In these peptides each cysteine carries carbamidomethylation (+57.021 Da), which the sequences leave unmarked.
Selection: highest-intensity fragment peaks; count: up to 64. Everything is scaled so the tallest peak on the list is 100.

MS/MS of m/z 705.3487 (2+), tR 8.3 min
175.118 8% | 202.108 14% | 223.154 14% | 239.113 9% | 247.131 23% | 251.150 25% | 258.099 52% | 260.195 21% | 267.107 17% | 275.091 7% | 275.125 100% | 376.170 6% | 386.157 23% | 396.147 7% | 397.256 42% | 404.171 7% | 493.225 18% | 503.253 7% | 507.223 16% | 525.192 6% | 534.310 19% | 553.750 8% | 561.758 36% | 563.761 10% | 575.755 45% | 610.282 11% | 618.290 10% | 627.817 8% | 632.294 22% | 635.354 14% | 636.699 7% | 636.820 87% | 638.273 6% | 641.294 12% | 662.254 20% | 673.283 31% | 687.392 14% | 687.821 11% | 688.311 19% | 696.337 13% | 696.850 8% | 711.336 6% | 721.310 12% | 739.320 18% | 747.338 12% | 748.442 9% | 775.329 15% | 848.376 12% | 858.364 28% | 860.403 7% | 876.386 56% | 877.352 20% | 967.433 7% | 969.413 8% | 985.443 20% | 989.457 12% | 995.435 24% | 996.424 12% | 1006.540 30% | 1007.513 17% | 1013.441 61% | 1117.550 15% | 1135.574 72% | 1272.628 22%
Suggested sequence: HHEEEITHHLK - 0.99
Formula: C61H92N20O19 | Calculated mass: 1408.6848 Da | Mass error: -1.4 ppm | Explained intensity: 68% | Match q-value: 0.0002
Fragment assignments: 223.154: internal HL-CO; 239.113: internal TH; 247.131: a2; 251.150: internal HL; 260.195: y2; 267.107: internal HE; 275.125: b2; 376.170: a3; 386.157: b3-H2O; 397.256: y3; 404.171: b3; 507.223: b8++; 525.192: internal HEEE; 534.310: y4; 575.755: b9++; 627.817: y10-H2O++; 632.294: b10++; 635.354: y5; 636.820: y10++; 662.254: b5; 696.337: prec-H2O++; 696.850: prec-NH3++; 747.338: a6; 748.442: y6; 775.329: b6; 858.364: b7-H2O; 876.386: b7; 985.443: a8; 995.435: b8-H2O; 1006.540: y8; 1013.441: b8; 1117.550: y9-H2O; 1135.574: y9; 1272.628: y10

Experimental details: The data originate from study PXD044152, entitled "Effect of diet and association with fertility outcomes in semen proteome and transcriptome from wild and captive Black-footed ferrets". The sample was prepared from Mustela nigripes. Sample conditions: material: semen (pooled by diet group); method: C18 nanoLC 60 min, Orbitrap Exploris 480, data-dependent acquisition. The peptides result from digestion with trypsin.